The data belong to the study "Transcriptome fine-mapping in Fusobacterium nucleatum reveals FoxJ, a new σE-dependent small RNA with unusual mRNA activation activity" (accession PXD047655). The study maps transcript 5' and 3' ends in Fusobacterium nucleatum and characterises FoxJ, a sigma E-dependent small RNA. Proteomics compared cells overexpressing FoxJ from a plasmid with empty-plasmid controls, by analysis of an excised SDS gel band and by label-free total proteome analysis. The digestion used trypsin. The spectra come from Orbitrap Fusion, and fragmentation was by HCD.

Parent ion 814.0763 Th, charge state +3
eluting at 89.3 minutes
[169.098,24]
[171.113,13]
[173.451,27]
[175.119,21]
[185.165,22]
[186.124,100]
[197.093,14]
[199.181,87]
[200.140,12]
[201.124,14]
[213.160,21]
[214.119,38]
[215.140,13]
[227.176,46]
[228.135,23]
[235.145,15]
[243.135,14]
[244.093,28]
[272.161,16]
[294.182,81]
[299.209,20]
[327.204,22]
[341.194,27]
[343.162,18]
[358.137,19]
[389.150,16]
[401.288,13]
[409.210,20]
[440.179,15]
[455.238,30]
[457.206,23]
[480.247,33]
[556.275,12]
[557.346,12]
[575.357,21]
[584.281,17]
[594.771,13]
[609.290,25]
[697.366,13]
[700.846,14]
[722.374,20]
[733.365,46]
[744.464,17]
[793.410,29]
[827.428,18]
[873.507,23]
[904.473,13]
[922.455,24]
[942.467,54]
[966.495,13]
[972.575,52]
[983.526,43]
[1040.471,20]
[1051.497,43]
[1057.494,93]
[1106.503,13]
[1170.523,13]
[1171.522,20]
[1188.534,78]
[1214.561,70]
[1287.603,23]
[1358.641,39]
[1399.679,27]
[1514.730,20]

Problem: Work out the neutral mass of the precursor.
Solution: 2439.207 Da [(m/z − 1.00728) × 3].

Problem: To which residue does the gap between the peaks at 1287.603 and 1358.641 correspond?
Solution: Between the peaks lies a gap of 71.038, matching alanine (A), for which the residue mass is 71.037.

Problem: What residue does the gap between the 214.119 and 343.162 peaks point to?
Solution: Gap 129.043: glutamate (E), residue mass 129.043.

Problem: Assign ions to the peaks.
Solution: 171.113 internal GL, 185.165 internal LV-CO, 186.124 a2, 197.093 b2-NH3, 201.124 internal VT, 213.160 internal LV, 214.119 b2, 215.140 internal TL, 228.135 internal GVA, 243.135 internal LE, 244.093 internal NE, 272.161 internal TGL, 327.204 internal GLVG, 341.194 y3, 343.162 b3, 358.137 internal NEN, 440.179 b4-NH3, 455.238 y4, 457.206 b4, 556.275 b5, 584.281 y5, 594.771 y11²⁺, 697.366 y6, 827.428 b8, 942.467 y9, 966.495 b10-NH3, 983.526 b10, 1040.471 y10-NH3, 1057.494 y10, 1170.523 y11-H2O, 1188.534 y11, 1287.603 y12, 1358.641 y13, 1514.730 y15

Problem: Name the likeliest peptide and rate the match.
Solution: {"VNENVTGLVGVAVMN[Deamidated]GSTLENHGK": "99%"}

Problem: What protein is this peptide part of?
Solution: Outer membrane autotransporter barrel domain protein (HMPREF0397_0489, D5RBA4), residues 3171 to 3194.